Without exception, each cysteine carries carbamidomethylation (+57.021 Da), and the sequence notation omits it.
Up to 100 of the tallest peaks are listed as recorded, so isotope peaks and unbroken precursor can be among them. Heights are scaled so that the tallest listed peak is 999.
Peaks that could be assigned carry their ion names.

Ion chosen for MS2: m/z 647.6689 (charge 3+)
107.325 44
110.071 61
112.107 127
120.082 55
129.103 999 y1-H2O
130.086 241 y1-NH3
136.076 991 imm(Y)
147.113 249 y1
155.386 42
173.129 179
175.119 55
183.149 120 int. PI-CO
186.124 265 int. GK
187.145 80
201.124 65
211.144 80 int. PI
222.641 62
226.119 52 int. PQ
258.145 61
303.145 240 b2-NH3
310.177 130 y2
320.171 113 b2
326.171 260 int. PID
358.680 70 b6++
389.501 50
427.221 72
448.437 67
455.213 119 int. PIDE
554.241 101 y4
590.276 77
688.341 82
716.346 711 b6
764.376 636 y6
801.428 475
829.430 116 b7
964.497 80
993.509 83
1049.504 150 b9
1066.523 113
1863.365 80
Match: YRPQGNIYGKPIDEYK
Confidence in the match: 99%
Not ruled out: none in contention
Chemical formula: C89H133N23O26; Mass error: +2.9 ppm; Cleavages seen: 8 of 15; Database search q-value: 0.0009; Residues the ladder does not order: Y1-R2, P3-N6, Y8-G9, P11-I12, D13-E14

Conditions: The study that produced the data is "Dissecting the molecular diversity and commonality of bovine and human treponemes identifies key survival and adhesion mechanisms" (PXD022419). The sample: organism: Treponema pedis; material: cell pellet. Proteolysis was carried out with trypsin. Measured on Q Exactive.